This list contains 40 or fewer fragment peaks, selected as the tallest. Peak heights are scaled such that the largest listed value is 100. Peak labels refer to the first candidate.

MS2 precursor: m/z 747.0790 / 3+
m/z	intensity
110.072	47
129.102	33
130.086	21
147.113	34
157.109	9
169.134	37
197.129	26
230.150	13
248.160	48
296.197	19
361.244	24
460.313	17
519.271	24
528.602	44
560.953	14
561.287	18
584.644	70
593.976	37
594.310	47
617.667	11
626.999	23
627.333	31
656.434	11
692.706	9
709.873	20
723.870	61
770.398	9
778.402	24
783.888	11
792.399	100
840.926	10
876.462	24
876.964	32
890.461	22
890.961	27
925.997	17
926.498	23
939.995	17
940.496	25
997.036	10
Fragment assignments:
mz,ion
110.072,imm. H
129.102,y1-H2O
130.086,y1-NH3
147.113,y1
230.150,y2-H2O
248.160,y2
296.197,int(PVV)
361.244,y3
460.313,y4
656.434,y6
723.870,b12 2+
783.888,b13-NH3 2+
792.399,b13 2+
840.926,b14 2+
890.461,b15 2+
890.961,b15 2+ iso1
939.995,b16 2+
940.496,b16 2+ iso1
First choice: RFLEEATRVSQEHPVVLTK - 0.90
Modifications: none | Chemical formula: C99H163N29O30 | Intensity explained: 49% | Cleavages seen: 7 of 18 | Protein match: Carbamoyl-phosphate synthase [ammonia], mitochondrial (Cps1, Q8C196) | Protein positions: 1150-1168 | Taxon: Mus musculus | Order taken from the database: R1-E12

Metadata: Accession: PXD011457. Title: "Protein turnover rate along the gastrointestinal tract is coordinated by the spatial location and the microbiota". Origin (species): Mus musculus. Sample details: fraction: SAX fraction pH 11. Cleavage enzyme: trypsin. MS/MS fragmentation: HCD.